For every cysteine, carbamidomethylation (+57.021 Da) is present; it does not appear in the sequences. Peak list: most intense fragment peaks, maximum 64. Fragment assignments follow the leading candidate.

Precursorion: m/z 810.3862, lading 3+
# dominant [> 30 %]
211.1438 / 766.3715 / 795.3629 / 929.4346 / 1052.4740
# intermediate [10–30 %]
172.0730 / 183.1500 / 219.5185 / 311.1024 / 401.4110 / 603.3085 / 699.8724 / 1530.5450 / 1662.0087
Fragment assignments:
311.1024 → b2
603.3085 → y5
766.3715 → y6
795.3629 → b8
929.4346 → y7
1052.4740 → b10
Call: M[Oxidation]YLSGGAVWAFSTLYYNENVK
Probability correct: 90%
Next best: none in contention
Modifications: oxidation on M1
Molecular formula: C113H161N25O33S
Calculated mass: 2428.1409 Da
Explained intensity: 64%
Bonds covered: 6 of 20
Observed mass: 2428.137 Da

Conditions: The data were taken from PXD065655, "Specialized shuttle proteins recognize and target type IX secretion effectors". Origin (species): Flavobacterium johnsoniae. Cleaved with trypsin. Analysis was carried out on Q Exactive Plus. Multiply charged fragments may be listed at their singly charged m/z, since the data were charge-deconvoluted.